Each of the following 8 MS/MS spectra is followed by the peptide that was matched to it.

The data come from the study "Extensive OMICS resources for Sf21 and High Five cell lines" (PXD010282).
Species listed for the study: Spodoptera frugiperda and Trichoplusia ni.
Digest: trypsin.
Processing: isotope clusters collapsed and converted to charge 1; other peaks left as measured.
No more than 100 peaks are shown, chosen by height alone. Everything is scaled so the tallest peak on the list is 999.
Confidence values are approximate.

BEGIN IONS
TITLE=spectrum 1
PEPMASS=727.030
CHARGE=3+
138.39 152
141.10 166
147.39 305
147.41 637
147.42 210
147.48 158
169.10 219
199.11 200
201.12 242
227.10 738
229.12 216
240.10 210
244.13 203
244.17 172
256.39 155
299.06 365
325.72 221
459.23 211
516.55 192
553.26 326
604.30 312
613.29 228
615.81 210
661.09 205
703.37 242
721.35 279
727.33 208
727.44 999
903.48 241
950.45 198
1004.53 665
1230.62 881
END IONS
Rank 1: VEPESAPAPAPETSLVEAAADK
Confidence: 0.90
Modified residues: none; Explained intensity: 51%; Cleavages seen: 7 of 21; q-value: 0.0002; Protein: PHD and RING finger domain-containing protein 1-like (LOC113500189, A0A7E5W7U6)
Peak annotations: 604.30 y6, 703.37 y7, 903.48 y9, 1004.53 y10, 1230.62 y12, 615.81 y12(2+), 229.12 b2, 613.29 b6, 244.13 y2-18, 201.12 a2, 721.35 p-17(3+), 141.10 int. AP-28, 169.10 int. AP, 199.11 int. EP-28, 227.10 int. EP

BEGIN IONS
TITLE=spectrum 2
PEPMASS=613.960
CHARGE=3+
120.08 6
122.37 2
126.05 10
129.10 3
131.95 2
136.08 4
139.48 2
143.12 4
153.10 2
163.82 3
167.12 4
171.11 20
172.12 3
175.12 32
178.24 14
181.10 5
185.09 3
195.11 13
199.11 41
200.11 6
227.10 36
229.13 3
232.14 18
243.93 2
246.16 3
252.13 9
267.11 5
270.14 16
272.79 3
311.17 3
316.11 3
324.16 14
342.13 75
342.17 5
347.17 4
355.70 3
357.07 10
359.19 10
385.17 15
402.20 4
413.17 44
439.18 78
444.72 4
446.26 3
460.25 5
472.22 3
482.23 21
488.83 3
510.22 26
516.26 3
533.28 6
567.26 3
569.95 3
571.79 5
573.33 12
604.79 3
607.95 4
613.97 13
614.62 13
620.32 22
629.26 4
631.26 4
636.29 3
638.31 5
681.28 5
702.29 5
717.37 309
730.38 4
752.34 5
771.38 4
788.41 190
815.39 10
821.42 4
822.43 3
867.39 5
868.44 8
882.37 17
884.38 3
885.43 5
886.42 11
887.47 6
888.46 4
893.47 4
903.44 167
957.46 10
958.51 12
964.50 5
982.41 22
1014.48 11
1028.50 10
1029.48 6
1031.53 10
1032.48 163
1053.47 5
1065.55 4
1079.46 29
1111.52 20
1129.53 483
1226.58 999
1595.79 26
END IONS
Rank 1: DEHEAVQYGTHLLDGR
Confidence: 0.90
Modified residues: none; Explained intensity: 4%; Cleavages seen: 9 of 15; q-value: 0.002; Protein: Integral membrane protein GPR155 (LOC113496538, A0A7E5VTD0)
Peak annotations: 175.12 y1, 232.14 y2, 347.17 y3, 460.25 y4, 573.33 y5, 355.70 y6(2+), 1031.53 y9, 516.26 y9(2+), 1595.79 y14, 681.28 b6, 571.79 y10-17(2+), 607.95 p-18(3+), 136.08 imm Y

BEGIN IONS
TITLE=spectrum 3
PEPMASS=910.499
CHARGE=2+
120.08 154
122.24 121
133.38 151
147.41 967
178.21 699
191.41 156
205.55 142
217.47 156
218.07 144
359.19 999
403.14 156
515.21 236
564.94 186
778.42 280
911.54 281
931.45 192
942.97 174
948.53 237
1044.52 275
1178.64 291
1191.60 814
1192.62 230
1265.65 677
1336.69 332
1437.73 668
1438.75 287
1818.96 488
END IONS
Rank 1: VAIVTASTEGIGYAIAQR
Confidence: 0.90
Modified residues: none; Explained intensity: 34%; Cleavages seen: 5 of 17; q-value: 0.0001; Protein: Dehydrogenase/reductase SDR family member 4 (LOC113495821, A0A7E5VQH0)
Peak annotations: 778.42 y7, 948.53 y9, 1265.65 y12, 1336.69 y13, 1437.73 y14, 359.19 int. VTAS

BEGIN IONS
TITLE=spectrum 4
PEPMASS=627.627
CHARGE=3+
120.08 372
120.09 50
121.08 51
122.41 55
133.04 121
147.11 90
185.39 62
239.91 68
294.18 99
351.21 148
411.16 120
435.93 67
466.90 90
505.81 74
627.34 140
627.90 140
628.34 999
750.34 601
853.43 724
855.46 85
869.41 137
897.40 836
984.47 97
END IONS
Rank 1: ASDHPLEFMC(+57.02)QTLGFK
Confidence: 0.90
Modified residues: carbamidomethylation on C10; Explained intensity: 61%; Cleavages seen: 7 of 15; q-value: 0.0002
Peak annotations: 147.11 y1, 294.18 y2, 351.21 y3, 853.43 y7, 984.47 y8, 411.16 b4, 750.34 b7, 897.40 b8, 120.08 imm F, 133.04 imm C(cam)

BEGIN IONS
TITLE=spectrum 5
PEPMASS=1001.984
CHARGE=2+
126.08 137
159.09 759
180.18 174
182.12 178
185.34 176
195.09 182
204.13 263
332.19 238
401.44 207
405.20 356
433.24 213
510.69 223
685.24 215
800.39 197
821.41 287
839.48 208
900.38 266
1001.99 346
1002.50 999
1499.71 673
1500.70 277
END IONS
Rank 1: FAWVGHDSSINVADATQGK
Confidence: 0.90
Modified residues: none; Explained intensity: 50%; Cleavages seen: 6 of 18; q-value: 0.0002
Peak annotations: 204.13 y2, 332.19 y3, 433.24 y4, 405.20 b3, 900.38 b8, 1499.71 b14, 1001.99 p(2+), 195.09 int. GH, 159.09 imm W

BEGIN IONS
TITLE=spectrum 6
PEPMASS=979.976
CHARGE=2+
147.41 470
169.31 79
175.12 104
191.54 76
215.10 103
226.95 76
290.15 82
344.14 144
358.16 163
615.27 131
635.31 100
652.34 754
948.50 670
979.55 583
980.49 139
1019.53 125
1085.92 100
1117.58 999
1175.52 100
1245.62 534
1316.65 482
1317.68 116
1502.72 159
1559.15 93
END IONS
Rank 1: VDELDAAEPAPGAAPPAPDR
Confidence: 0.90
Modified residues: none; Explained intensity: 52%; Cleavages seen: 9 of 19; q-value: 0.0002; Protein: Ubiquitin carboxyl-terminal hydrolase (LOC113501723, A0A7E5WEZ2)
Peak annotations: 175.12 y1, 652.34 y6, 948.50 y10, 1019.53 y11, 1245.62 y13, 1316.65 y14, 1502.72 y16, 215.10 b2, 344.14 b3, 635.31 y6-17, 358.16 int. DEL

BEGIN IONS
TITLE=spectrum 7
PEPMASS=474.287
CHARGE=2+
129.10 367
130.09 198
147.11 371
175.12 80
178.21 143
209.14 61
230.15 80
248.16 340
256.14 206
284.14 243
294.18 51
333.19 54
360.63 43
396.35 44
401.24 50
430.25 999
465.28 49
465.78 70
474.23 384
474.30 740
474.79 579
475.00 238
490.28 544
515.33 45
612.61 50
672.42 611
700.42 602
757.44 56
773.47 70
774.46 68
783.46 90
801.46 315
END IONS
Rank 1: RIYGPLTK
Confidence: 0.95
Modified residues: none; Explained intensity: 48%; Cleavages seen: 3 of 7; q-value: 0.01
Peak annotations: 147.11 y1, 248.16 y2, 490.28 b4, 700.42 b6, 801.46 b7, 401.24 b7(2+), 129.10 y1-18, 130.09 y1-17, 230.15 y2-18, 783.46 b7-18, 672.42 a6, 773.47 a7, 465.28 p-18(2+), 465.78 p-17(2+)

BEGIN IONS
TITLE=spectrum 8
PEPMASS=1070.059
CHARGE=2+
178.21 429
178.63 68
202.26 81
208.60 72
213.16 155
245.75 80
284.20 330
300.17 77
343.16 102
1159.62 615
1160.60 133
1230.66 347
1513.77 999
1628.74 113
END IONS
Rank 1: VLAVQDPADAPAGMSDILLSR
Confidence: 0.90
Modified residues: none; Explained intensity: 71%; Cleavages seen: 5 of 20; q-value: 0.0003; Protein: Spermatogenesis-associated protein 20 isoform X1 (LOC113491897, A0A7E5V9G1)
Peak annotations: 1159.62 y11, 1230.66 y12, 1513.77 y15, 213.16 b2, 284.20 b3, 343.16 int. VQD